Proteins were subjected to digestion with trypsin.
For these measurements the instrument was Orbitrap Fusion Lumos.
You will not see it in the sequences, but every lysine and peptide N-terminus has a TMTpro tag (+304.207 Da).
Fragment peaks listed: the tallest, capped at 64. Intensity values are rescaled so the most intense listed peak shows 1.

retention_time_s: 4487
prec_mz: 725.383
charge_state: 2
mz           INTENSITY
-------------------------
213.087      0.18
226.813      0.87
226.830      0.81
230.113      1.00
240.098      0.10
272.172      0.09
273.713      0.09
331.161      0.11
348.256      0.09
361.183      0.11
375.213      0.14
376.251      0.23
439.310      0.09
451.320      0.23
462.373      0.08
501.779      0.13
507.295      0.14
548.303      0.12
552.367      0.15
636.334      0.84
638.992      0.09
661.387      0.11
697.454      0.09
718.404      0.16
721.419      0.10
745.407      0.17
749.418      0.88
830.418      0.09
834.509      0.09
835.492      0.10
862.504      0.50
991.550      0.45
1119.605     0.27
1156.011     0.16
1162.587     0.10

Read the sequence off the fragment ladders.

The neutral mass calculated from the precursor m/z 725.383 and charge 2+ is 1448.751 Da.

b ions, from the N-terminus, starting at a proton (1.007):
b1 376.251: +375.244 = A with the terminal +304.21
b2 507.295: +131.044 = M
b3 636.334: +129.039 = E
b4 749.418: +113.084 = L/I
b5 862.504: +113.086 = L/I
b6 991.550: +129.046 = E
b7 1119.605: +128.055 = Q
From: last b ion; to: whole peptide (MH+ - H2O); difference: 312.14 = a stretch that the mass alone does not identify

That gives AMELLEQ[312.14]; these steps do not settle the rest. L = Leu or Ile.

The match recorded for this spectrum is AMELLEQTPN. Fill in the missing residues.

The gap of 312.14 is TPN, calculated 312.143.
Its calculated mass is 1448.751 Da, and the precursor gives 1448.751.

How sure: secure, 99%
Ion assignments: 213.087 is y2-NH3; 230.113 is y2; 331.161 is y3; 348.256 is a1; 376.251 is b1; 507.295 is b2; 636.334 is b3; 721.419 is a4; 749.418 is b4; 834.509 is a5; 862.504 is b5; 991.550 is b6; 1119.605 is b7